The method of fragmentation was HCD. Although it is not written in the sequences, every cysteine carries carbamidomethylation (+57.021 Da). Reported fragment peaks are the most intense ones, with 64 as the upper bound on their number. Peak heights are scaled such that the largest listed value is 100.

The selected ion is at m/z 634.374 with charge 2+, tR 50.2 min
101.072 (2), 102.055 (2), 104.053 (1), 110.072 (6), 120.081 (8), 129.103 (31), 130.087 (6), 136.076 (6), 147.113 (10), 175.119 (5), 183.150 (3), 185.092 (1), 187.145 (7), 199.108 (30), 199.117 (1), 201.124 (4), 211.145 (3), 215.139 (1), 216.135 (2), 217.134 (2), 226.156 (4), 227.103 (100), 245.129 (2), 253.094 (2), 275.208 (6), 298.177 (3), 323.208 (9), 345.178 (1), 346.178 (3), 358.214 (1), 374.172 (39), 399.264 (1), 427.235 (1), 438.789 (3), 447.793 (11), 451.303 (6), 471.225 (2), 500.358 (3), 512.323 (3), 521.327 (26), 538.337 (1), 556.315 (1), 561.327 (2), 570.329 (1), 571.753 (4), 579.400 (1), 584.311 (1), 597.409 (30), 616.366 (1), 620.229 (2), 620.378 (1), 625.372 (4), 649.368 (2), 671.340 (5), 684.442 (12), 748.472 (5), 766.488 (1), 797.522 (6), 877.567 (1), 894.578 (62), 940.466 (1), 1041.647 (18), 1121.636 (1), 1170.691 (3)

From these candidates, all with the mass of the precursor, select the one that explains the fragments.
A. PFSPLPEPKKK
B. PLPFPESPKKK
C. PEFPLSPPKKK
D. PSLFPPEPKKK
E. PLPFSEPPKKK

PEFPLSPPKKK (C).

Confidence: very strong
Fragment ions: imm E at 102.055; imm F at 120.081; y1-H2O at 129.103; y1-NH3 at 130.087; y1 at 147.113; internal-PL-CO at 183.150; internal-SP at 185.092; a2 at 199.108; internal-LS at 201.124; internal-PL at 211.145; internal-FP-CO at 217.134; internal-PK at 226.156; b2 at 227.103; internal-FP at 245.129; y2 at 275.208; internal-PLS at 298.177; internal-PPK at 323.208; a3 at 346.178; internal-FPL at 358.214; b3 at 374.172; y7++ at 399.264; y8-H2O++ at 438.789; y8++ at 447.793; internal-PPKK at 451.303; b4 at 471.225; y4 at 500.358; y9-H2O++ at 512.323; y9++ at 521.327; a5 at 556.315; b10++ at 561.327; b5 at 584.311; y5 at 597.409; internal-PLSPPK at 620.378; precursor-H2O++ at 625.372; b6 at 671.340; y6 at 684.442; y7 at 797.522; y8 at 894.578; y9 at 1041.647; b10 at 1121.636; y10 at 1170.691